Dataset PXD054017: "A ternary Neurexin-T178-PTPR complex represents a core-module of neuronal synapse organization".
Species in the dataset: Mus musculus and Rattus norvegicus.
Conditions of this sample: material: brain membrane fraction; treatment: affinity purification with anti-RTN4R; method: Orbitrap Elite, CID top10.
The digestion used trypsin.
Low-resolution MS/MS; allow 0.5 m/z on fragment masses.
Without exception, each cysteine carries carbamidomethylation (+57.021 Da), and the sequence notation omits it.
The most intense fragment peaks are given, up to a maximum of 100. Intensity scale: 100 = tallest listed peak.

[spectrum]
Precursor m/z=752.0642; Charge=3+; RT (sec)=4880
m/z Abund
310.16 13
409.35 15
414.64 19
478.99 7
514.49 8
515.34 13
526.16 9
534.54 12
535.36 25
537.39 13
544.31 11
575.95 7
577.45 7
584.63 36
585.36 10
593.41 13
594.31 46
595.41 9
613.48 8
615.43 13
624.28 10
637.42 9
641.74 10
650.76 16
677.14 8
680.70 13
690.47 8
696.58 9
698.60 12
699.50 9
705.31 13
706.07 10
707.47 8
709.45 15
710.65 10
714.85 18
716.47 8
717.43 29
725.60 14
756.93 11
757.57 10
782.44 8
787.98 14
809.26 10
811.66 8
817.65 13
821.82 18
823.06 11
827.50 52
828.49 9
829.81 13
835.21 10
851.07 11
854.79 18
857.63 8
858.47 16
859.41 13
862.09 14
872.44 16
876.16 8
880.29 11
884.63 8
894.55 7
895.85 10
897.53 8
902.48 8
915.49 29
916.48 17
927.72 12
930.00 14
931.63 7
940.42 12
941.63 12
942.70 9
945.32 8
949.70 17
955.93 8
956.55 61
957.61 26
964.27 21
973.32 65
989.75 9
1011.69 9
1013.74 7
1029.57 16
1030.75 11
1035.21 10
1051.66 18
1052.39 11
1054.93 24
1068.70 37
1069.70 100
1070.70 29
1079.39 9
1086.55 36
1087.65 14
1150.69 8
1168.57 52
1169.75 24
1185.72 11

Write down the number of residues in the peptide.
The peptide has 21 residues.

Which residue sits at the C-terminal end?
Lysine, symbol K.

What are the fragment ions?
* 310.16 = y(2) +YK
* 409.35 = y(3) +V
* 537.39 = y(4) +Q
* 594.31 = y(5) +G
* 858.47 = y(7) +TY
* 915.49 = y(8) +G
* 1029.57 = y(9) +N
* 1086.55 = y(10) +G
* 1185.72 = y(11) +V
* 593.41 = y(11)++
* 1079.39 = y(20)++
* 615.43 = b(6)
* 827.50 = b(8) +LV
* 956.55 = b(9) +E
* 1069.70 = b(10) +L
* 613.48 = b(12)++ +VG
* 973.32 = b(19)++
* 897.53 = y(8)-H2O
* 876.16 = y(16)-H2O++
* 1150.69 = b(11)-H2O
* 575.95 = b(11)-H2O++
* 1168.57 = b(11) or y(11)-NH3
* 595.41 = y(5) 13C
* 828.49 = b(8) 13C
* 916.48 = y(8) 13C
* 957.61 = b(9) 13C
* 1030.75 = y(9) 13C
* 1070.70 = b(10) 13C
* 1087.65 = y(10) 13C

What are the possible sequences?
PAGIFELVELVGNGTYGQVYK
Chance of being right: 99%
Alternatives: none

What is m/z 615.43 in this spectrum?
Peak m/z 615.43 -> b(6): the first 6 residues (PAGIFE), charge 1+.

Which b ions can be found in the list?
b6, b8, b9, b10, b12 and b19.

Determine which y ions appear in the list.
y2, y3, y4, y5, y7, y8, y9, y10, y11 and y20.

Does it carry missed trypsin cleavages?
Count: 0.